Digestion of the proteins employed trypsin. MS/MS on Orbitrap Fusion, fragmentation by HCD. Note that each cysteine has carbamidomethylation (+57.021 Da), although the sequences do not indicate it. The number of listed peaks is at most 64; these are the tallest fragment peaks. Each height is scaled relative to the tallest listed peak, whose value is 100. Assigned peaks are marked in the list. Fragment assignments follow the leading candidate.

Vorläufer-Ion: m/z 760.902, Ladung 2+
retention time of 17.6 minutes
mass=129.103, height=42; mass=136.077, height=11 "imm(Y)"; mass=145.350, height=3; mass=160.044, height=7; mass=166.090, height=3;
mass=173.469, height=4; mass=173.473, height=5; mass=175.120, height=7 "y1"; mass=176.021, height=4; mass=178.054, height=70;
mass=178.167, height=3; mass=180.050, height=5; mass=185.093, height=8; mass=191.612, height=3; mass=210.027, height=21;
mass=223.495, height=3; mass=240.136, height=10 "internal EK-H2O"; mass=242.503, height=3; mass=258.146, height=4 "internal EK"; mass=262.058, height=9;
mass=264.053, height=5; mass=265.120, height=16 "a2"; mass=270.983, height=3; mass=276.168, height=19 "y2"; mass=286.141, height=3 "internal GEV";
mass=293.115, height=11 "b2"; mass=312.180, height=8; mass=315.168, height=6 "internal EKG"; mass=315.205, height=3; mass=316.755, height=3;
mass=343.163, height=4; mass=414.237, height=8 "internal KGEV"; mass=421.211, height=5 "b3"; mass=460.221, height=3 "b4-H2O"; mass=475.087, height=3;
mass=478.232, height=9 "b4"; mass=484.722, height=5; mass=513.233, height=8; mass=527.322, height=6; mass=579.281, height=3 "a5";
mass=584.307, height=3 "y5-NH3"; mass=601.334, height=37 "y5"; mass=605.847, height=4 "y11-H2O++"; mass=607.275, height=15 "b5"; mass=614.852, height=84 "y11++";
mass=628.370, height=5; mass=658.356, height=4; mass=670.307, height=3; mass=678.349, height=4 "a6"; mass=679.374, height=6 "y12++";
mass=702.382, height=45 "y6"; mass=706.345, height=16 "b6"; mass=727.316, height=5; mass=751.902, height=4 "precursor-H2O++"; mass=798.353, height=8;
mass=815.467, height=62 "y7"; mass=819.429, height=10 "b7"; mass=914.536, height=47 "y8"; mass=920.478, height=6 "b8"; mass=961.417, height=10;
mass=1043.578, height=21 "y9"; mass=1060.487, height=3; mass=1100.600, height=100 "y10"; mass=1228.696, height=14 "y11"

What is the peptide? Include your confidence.
YEKGEVITPVETR
Confidence in the match: confident, 99%

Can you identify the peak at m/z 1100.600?
m/z 1100.600 = y10; the last 10 residues (GEVITPVETR), charge 1+.

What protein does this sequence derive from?
DNA gyrase subunit B (gyrB_2, A0A2C9CG64, Kuenenia stuttgartiensis), residues 155 to 167; the same sequence is also encoded elsewhere (other genes: 1).

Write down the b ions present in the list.
b2, b3, b4, b5, b6, b7 and b8.